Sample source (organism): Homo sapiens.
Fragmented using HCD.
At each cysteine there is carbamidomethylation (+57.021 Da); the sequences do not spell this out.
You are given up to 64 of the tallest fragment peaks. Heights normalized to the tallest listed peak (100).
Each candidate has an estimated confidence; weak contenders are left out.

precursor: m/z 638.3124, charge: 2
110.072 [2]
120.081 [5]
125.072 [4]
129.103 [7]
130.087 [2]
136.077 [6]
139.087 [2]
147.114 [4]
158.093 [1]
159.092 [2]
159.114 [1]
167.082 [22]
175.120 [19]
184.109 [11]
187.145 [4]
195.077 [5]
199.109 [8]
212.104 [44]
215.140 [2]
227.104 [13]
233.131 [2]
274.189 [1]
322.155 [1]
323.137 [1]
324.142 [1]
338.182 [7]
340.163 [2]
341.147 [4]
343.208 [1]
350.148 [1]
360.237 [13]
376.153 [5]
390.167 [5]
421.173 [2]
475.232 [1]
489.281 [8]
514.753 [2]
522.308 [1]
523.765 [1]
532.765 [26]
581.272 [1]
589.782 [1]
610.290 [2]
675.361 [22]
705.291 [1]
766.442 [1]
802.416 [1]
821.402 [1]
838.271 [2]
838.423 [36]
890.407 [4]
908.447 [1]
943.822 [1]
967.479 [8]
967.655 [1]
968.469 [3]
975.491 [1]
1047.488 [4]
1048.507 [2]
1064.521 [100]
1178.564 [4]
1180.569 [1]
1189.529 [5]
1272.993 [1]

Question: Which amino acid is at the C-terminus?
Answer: Arginine (R).

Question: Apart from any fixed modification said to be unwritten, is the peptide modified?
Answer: No, none.

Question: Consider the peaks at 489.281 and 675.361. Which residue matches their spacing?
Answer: The residue matching the gap of 186.080 is tryptophan (W), residue mass 186.079.

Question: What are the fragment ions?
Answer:
m/z 175.12: y1 +R
m/z 360.24: y3 +GK
m/z 489.28: y4 +E
m/z 675.36: y5 +W
m/z 338.18: y5++
m/z 838.42: y6 +Y
m/z 1064.52: y8 +PE
m/z 532.77: y8++
m/z 1178.56: y9 +N
m/z 589.78: y9++
m/z 212.10: b2 +PN
m/z 158.09: y1-NH3
m/z 343.21: y3-NH3
m/z 821.40: y6-NH3
m/z 475.23: y7-H2O++
m/z 1047.49: y8-NH3
m/z 581.27: y9-NH3++
m/z 195.08: b2-NH3
m/z 421.17: b4-NH3
m/z 184.11: a2
m/z 199.11: internal PE-CO
m/z 227.10: internal PE
m/z 323.14: internal NPE-H2O
m/z 341.15: internal NPE
m/z 390.17: internal PEY
m/z 705.29: internal PEYWE
m/z 136.08: imm(Y)
m/z 159.09: imm(W)

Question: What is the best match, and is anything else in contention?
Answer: PNPEYWEGKR - 0.99

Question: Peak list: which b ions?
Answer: b2.

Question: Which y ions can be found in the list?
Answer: y1, y3, y4, y5, y6, y8 and y9.